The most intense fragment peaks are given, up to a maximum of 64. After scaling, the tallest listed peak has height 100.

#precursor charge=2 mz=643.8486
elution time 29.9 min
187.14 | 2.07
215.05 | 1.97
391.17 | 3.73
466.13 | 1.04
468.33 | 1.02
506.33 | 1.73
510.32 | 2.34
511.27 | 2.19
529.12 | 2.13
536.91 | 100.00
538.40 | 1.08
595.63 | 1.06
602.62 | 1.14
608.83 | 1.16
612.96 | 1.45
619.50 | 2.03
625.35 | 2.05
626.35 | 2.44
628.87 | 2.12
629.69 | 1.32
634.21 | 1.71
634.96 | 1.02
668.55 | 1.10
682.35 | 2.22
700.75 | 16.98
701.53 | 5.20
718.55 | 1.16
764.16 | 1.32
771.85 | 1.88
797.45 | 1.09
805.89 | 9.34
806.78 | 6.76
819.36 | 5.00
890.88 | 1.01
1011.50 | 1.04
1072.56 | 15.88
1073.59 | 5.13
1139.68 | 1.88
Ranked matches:
1) TLPGVTVLDDKE - 99%
Mods: none
Chemical formula: C56H95N13O21
Precursor error: +4.7 ppm
Bonds covered: 5 of 11
Protein's organism: Trypanosoma brucei
Neutral mass: 1285.683 Da
Residues the ladder does not order: T1-L2, P3-V5, T6-V7, L8-D9, D10-K11
Labelled peaks:
* 391.17 = y3 +DKE
* 619.50 = y5 +LD
* 819.36 = y7 +TV
* 1072.56 = y10 +PGV
* 536.91 = y10^2
* 1139.68 = b11
* 187.14 = a2
* 1073.59 = y10 13C

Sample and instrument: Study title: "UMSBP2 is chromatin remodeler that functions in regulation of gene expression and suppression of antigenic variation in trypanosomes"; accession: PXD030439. The sample was sourced from Trypanosoma brucei. Recorded for this sample: material: cell lysate; treatment: affinity pull-down with TbUMSBP2 bait; extract: high-salt eluate, SDS-PAGE gel band, tryptic digest. The protein sample was treated with trypsin for digestion. Instrument: LTQ Orbitrap; fragmentation: CID. Fragments were measured at unit resolution, so match them within 0.5 m/z.